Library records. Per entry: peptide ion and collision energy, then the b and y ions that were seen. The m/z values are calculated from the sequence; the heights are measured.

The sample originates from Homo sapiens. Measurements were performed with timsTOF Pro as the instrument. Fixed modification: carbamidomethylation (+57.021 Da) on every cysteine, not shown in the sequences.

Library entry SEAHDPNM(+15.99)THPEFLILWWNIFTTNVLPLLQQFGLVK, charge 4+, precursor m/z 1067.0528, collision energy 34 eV
1142.69	669 y10
1136.44	459 b10
868.39	999 b15(2+)
819.47	733 y7
691.41	637 y6
571.85	427 y10(2+)
540.20	677 b5
416.29	580 y4

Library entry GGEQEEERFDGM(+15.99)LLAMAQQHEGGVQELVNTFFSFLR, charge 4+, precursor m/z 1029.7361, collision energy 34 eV
1437.13	274 b26(2+)
1372.73	224 y11
1308.58	249 b24(2+)
1255.12	170 y22(2+)
1154.08	211 y20(2+)
1130.60	182 y9
1068.97	79 b19(2+)
1031.53	303 y8
940.91	319 b17(2+)
917.49	435 y7
905.39	249 b16(2+)
816.44	460 y6
804.35	999 b14(2+)
800.43	220 y13(2+)
750.90	236 y12(2+)
747.81	556 b13(2+)
686.87	166 y11(2+)
669.37	274 y5
622.35	352 y10(2+)
589.24	116 b10(2+)
565.80	290 y9(2+)
522.30	386 y4
435.27	307 y3
288.20	386 y2

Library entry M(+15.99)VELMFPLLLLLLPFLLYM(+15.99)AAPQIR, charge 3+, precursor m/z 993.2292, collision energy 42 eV
1548.86	603 y13
1078.57	586 y9
965.49	439 y8
655.39	741 y6
620.28	999 b5
584.35	379 y5
513.31	637 y4
376.15	405 b3

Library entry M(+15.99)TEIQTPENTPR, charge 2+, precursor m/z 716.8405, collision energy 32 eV
1184.59	307 y10
1055.55	999 y9
942.46	64 y8
814.41	589 y7
720.32	403 b6
713.36	538 y6
619.28	448 b5
491.22	807 b4
487.26	416 y4
378.13	819 b3
373.22	230 y3
272.17	371 y2
249.09	647 b2

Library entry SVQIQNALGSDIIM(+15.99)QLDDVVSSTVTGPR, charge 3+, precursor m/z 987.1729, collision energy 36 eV
1339.72	405 b13
1113.55	494 b11
1002.56	317 y10
981.50	711 y18(2+)
911.49	188 b9
903.49	165 y9
867.44	447 y16(2+)
854.47	264 b8
810.90	470 y15(2+)
804.42	276 y8
741.39	676 b7
717.39	793 y7
670.35	817 b6
630.36	999 y6
430.24	76 y4
428.25	294 b4
329.19	658 y3
315.17	229 b3

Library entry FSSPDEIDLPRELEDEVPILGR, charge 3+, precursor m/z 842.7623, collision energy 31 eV
1190.11	688 y21(2+)
1148.07	999 b20(2+)
1103.07	829 y19(2+)
1054.55	747 y18(2+)
932.51	511 y16(2+)
875.97	851 y15(2+)
783.47	296 y7
776.35	363 b7
555.36	555 y5
419.19	599 b4

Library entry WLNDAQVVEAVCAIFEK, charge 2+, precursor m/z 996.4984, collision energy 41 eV
1066.52	876 y9
937.48	999 y8
926.47	606 b8
827.40	101 b7
767.38	898 y6
728.34	359 b6
423.22	662 y3

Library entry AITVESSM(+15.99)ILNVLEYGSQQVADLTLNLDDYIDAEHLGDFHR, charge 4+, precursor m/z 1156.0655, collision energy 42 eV
1274.67	230 b12
1271.61	438 y22(2+)
1186.56	622 y20(2+)
1175.60	330 b11
1072.51	622 y18(2+)
1021.98	814 y17(2+)
965.44	846 y16(2+)
948.47	999 b9
881.44	599 y7
835.39	945 b8
688.35	553 b7
631.29	745 y5
514.29	676 b5
385.24	553 b4

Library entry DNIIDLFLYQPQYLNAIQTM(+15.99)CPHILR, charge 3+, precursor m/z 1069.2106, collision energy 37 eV
1318.18	554 y21(2+)
1235.63	301 b10
1188.10	465 y19(2+)
1131.56	828 y18(2+)
1107.57	240 b9
1050.03	609 y17(2+)
986.00	746 y16(2+)
944.51	150 b8
831.42	342 b7
795.43	999 y6
684.36	329 b6
571.27	219 b5
456.25	903 b4
343.16	506 b3

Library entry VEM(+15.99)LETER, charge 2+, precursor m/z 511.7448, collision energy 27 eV
923.41	210 y7
794.37	37 y6
647.34	595 y5
534.25	999 y4
405.21	120 y3
376.15	277 b3
304.16	537 y2
229.12	260 b2